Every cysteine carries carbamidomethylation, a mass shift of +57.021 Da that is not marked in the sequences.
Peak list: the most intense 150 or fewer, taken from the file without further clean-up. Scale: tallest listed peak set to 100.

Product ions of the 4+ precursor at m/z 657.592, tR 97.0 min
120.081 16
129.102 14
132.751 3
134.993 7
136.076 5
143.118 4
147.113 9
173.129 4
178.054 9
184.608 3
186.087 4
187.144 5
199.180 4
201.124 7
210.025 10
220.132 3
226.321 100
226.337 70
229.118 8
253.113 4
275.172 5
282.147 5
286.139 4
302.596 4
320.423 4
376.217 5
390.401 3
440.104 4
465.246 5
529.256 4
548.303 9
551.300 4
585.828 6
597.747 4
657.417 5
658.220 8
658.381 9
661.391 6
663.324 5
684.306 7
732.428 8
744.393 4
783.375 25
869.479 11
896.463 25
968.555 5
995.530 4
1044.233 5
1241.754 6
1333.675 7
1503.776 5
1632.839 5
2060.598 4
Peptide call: VIHDNFGIMEGLMTTVHAITATQK
Confidence: 90%
Mods: none | Chemical formula: C115H187N31O35S2 | Monoisotopic mass: 2626.3247 Da | Share of listed intensity explained: 30% | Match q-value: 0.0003 | Neutral mass: 2626.339 Da | Residues the ladder does not order: V1-D4, N5-G7, M9-M13, T20-A21
What each peak is:
120.081: F immonium
129.102: y1-18
147.113: y1
275.172: y2
376.217: y3
465.246: b4
548.303: y5
585.828: y11(2+)
661.391: y6
732.428: y7
783.375: b7
869.479: y8
896.463: b8
968.555: y9

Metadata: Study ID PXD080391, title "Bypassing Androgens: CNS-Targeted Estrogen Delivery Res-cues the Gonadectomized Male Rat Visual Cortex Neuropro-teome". The sample analysed here came from Rattus norvegicus. Sample conditions: strain: Brown Norway; material: visual cortex. Cleaved with trypsin. The instrument was Orbitrap Exploris 480.